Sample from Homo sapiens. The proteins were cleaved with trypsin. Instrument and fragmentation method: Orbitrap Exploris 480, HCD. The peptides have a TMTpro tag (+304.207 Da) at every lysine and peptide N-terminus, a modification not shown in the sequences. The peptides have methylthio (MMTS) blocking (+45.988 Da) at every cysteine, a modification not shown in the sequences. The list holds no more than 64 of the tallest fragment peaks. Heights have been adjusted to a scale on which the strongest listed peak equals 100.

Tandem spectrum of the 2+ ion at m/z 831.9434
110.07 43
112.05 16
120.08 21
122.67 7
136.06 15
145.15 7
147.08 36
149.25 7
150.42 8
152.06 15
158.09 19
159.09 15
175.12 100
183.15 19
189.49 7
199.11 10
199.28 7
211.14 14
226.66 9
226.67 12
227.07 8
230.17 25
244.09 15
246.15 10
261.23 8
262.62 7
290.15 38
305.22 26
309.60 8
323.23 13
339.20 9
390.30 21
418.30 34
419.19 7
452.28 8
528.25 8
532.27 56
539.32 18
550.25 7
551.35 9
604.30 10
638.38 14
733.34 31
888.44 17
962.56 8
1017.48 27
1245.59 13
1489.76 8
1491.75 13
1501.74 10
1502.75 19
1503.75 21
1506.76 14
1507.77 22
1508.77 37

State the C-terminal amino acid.
Arginine (R)

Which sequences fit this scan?
ILDEIGADIEDR, probability 0.99

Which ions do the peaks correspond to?
175.12 y1 +R, 290.15 y2 +D, 419.19 y3 +E, 532.27 y4 +I, 888.44 y8, 1017.48 y9 +E, 1245.59 y11 +LD, 418.30 b1 +I, 158.09 y1-NH3, 390.30 a1, 244.09 GAD internal, 305.22 cleaved tag

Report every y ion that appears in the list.
y1, y2, y3, y4, y8, y9 and y11.